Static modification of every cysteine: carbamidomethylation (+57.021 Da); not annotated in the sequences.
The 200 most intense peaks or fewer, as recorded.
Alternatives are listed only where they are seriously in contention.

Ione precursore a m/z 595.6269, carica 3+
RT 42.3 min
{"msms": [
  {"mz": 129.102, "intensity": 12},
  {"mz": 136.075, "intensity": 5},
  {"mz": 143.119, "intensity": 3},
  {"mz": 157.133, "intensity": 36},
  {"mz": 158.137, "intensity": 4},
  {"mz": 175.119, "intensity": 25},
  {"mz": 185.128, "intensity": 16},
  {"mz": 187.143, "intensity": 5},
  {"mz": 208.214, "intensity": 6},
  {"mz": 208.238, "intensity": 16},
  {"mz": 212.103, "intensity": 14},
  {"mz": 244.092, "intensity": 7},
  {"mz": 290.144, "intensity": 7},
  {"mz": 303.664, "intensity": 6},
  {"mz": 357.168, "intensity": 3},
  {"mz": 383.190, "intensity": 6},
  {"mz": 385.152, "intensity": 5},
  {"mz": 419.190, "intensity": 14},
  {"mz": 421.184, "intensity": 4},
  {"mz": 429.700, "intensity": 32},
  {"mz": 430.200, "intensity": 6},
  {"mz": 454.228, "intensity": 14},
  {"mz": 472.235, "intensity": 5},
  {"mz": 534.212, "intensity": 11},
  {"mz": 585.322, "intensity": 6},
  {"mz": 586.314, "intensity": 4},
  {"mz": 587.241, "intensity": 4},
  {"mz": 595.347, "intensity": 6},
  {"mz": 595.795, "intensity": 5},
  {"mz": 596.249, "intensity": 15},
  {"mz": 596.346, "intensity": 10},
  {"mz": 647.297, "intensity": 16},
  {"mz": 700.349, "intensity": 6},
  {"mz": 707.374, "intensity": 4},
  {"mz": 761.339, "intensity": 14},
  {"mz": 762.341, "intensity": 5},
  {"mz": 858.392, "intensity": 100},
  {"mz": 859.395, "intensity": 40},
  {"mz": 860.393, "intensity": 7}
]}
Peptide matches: {"AIESALDQVPNLDEDR": "99%"}
Modified residues: none
Formula: C74H121N21O30
Monoisotopic mass: 1783.8588 Da
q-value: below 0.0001
Stretches of unproven order: A1-I2, E3-A5, Q8-V9
Annotated peaks: 858.392: y7; 859.395: y7 13C; 157.133: a2; 429.700: y7^2+; 175.119: y1; 185.128: b2; 647.297: y5; 761.339: y6; 419.190: y3; 212.103: int(PN); 454.228: b5-H2O; 534.212: y4; 244.092: int(DQ); 860.393: y7 13C2; 290.144: y2; 430.200: y7^2+ 13C; 700.349: b7; 383.190: b4-H2O; 585.322: b6; 762.341: y6 13C; 472.235: b5; 421.184: y7-NH3^2+; 158.137: a2 13C

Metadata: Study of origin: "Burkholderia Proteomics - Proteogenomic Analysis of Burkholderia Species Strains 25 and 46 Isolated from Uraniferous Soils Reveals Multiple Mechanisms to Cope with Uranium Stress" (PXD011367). The analysed material came from Burkholderia sp. H5.7(2011). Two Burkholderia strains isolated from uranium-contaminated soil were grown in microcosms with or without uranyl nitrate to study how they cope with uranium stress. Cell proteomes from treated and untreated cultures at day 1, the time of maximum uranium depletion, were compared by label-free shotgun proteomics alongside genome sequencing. Recorded for this sample: strain: SRS-46; genome: SAMN08567954; material: cells; treatment: untreated (no uranium); dose: 0 µM uranium; time: 1 day; medium: 4 M medium with 0.04% yeast extract. Proteolysis: trypsin. The instrument used was Q Exactive.